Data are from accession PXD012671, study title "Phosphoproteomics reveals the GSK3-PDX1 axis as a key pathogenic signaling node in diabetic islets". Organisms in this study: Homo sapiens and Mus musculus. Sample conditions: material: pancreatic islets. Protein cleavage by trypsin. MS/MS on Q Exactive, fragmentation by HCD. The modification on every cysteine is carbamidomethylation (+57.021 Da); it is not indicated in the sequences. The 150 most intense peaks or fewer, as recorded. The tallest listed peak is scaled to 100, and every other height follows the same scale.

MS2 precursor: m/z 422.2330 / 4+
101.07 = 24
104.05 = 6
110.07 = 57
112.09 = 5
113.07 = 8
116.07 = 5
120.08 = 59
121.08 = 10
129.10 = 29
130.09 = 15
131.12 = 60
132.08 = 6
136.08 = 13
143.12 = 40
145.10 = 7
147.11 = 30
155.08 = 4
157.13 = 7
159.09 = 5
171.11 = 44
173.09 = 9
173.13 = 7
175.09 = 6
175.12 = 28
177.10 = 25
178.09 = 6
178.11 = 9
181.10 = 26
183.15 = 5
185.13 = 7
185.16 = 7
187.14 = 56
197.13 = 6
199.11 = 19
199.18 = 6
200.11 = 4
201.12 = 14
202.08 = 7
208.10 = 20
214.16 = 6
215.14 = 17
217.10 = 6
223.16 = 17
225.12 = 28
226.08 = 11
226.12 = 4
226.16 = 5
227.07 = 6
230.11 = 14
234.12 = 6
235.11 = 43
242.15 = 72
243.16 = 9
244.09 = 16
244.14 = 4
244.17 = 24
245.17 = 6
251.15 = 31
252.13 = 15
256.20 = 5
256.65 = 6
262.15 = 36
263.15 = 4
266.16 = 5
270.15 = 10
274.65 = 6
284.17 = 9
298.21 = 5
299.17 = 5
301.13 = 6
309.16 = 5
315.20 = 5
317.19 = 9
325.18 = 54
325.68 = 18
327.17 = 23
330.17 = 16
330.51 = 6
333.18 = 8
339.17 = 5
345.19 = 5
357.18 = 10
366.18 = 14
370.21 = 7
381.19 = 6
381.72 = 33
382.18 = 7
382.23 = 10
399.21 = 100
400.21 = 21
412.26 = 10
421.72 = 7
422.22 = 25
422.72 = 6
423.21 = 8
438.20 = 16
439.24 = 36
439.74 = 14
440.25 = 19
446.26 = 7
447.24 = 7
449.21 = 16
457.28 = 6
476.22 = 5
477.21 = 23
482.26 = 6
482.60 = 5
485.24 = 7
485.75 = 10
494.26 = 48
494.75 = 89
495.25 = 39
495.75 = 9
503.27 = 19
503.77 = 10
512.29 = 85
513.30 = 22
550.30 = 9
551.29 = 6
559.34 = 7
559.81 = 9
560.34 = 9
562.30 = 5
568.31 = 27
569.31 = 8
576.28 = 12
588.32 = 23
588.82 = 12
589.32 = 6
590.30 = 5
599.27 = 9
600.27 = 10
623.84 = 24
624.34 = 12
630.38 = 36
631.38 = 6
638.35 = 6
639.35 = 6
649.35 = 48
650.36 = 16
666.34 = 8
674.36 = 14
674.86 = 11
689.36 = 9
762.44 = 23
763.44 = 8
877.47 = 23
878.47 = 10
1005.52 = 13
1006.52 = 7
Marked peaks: y1 +R 175.12, y2 +S 262.15, y3 +H 399.21, y4 +I 512.29, y4²⁺ 256.65, y5 +H 649.35, y5²⁺ 325.18, y6 +L 762.44, y6²⁺ 381.72, y7 +D 877.47, y7²⁺ 439.24, y8 +Q 1005.52, y8²⁺ 503.27, y9²⁺ +L 559.81, y10²⁺ +G 588.32, y11²⁺ +A 623.84, y12²⁺ +T 674.36, y13³⁺ +P 482.26, b2 +LQ 242.15, b4 +PT 440.25, b6 +AG 568.31, y2-H2O 244.14, y3-NH3 382.18, y8-NH3²⁺ 494.75, b2-NH3 225.12, b5-NH3 494.26, b6-H2O 550.30, a2 214.16, a4 412.26, int. GL-CO 143.12, int. TA-CO 145.10, int. TA-H2O 155.08, int. GL 171.11, int. TA 173.09, int. PT-H2O 181.10, int. PT 199.11, int. LH-CO 223.16, int. TAG 230.11, int. QD 244.09, int. LH 251.15, int. PTA-H2O 252.13, int. PTA 270.15, int. GLQ 299.17, int. QPT-H2O 309.16, int. QPT 327.17, int. LQD 357.18, int. DLH 366.18, int. AGLQ 370.21, imm Q 101.07, imm H 110.07, imm R-NH3 112.09, int. PT M+1 200.11, y2 M+1 263.15, y5²⁺ M+1 325.68, y3 M+1 400.21, y7²⁺ M+1 439.74, y13³⁺ M+1 482.60, y8-NH3²⁺ M+1 495.25, y8-NH3²⁺ M+2 495.75, y8²⁺ M+1 503.77, y4 M+1 513.30, b6 M+1 569.31, y10²⁺ M+1 588.82, y10²⁺ M+2 589.32, y11²⁺ M+1 624.34, y5 M+1 650.36, y12²⁺ M+1 674.86, y6 M+1 763.44, y7 M+1 878.47, y8 M+1 1006.52
Assignment: LQPTAGLQDLHIHSR
Probability: 99%
Other candidates: none in contention
PTMs: none
Theoretical neutral mass: 1684.9009 Da
Share of listed intensity explained: 62%
Bond coverage: 13 of 14
Precursor neutral mass: 1684.903 Da
Order not fixed by the main ion series: L1-Q2